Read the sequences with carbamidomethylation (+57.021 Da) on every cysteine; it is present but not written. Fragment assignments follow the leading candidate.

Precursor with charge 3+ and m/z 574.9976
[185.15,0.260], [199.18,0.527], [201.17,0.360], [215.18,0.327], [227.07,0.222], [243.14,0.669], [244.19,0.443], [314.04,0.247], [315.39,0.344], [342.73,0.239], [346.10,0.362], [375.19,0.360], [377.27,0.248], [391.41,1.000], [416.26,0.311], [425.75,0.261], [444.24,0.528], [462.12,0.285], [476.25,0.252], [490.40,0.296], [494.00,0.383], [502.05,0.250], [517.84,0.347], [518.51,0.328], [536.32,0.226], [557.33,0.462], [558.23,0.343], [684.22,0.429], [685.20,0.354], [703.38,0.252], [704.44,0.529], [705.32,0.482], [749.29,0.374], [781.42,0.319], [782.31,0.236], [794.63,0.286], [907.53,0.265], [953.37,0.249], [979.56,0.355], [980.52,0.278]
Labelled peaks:
  199.18 a2
  227.07 b2
  342.73 y6^2
  375.19 y3
  391.41 y7^2
  490.40 y4 or y9^2
  518.51 b5
  684.22 y6
  749.29 y14^2
  781.42 y7
  979.56 y9
  980.52 y9+i
Candidates:
1. ILPPPLIPTPPPDEAR (90%)
Formula: C81H131N19O22
Monoisotopic mass: 1721.9716 Da
Mass error: -0.4 ppm
Intensity explained: 33%
Bonds covered: 6 of 15
Source protein: Sorting nexin-15 (Snx15, Q91WE1)
Taxon: Mus musculus
Precursor neutral mass: 1721.971 Da
Residues whose order the peaks leave open: P8-T9, P11-D13, E14-R16

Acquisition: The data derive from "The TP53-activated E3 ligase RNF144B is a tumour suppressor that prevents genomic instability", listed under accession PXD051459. organism=Mus musculus. The study asks which proteins the TP53 target E3 ubiquitin ligase RNF144B controls during suppression of transformation. Oncogene-expressing (E1A and HRas G12V) mouse embryonic fibroblasts carrying a control shRNA against Renilla luciferase or an shRNA against Rnf144b were compared by label-free steady-state proteomics in three biological replicates each. The sample: material: oncogene-expressing (E1A, HRas G12V) mouse embryonic fibroblasts; genotype: control shRNA (Renilla); medium: DMEM with 10% FBS. Enzyme: trypsin. The fragmentation method was HCD, and the measurements were made on Orbitrap Eclipse. Fragment tolerance: 0.5 m/z.